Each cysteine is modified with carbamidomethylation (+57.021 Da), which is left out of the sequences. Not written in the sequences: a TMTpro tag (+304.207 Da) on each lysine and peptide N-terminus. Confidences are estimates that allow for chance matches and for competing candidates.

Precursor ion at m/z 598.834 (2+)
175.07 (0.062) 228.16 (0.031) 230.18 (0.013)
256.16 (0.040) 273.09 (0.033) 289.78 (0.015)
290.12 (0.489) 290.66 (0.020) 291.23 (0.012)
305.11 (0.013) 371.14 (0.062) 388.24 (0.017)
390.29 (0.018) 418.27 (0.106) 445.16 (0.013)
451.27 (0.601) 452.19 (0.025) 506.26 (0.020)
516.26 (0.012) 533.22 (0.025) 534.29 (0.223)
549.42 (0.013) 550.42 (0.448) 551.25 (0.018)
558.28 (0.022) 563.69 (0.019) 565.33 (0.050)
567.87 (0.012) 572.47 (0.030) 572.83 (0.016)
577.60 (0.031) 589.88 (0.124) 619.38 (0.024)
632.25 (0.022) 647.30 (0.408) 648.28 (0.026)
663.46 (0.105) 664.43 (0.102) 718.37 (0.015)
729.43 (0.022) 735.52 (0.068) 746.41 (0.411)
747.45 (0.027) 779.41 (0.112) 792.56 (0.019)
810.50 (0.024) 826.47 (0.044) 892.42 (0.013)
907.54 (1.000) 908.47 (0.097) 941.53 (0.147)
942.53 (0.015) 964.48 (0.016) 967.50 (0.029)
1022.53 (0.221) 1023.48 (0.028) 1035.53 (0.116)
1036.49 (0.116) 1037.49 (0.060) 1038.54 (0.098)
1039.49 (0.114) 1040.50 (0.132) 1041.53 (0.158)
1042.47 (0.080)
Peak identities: 175.07: y1+, 273.09: y2-NH3+, 290.12: y2+, 418.27: b1+, 533.22: y5+, 565.33: b2+, 589.88: parent-H2O++, 632.25: y6+, 664.43: b3+, 735.52: b4+, 779.41: y7+, 907.54: b6+, 908.47: b6+ isotope, 1022.53: b7+, 1023.48: b7+ isotope
Peptide matches:
1. LFVAGDDR, confident, 99%
Mods: only the fixed ones; Bond coverage: 6 of 7; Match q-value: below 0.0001; Protein: Putative secreted protein (KY5_0310c, A0A291Q1F6); Location: 468-475; Taxon: Streptomyces formicae; Observed mass: 1195.653 Da

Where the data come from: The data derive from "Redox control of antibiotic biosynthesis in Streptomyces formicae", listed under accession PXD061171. Species of origin: Streptomyces formicae. Recorded for this sample: material: whole-cell biomass; medium: SFM agar; time: 5 days growth. Digestion protease: trypsin. For these measurements the instrument was Orbitrap Eclipse and fragmentation was done by CID. Fragment tolerance: 0.5 m/z.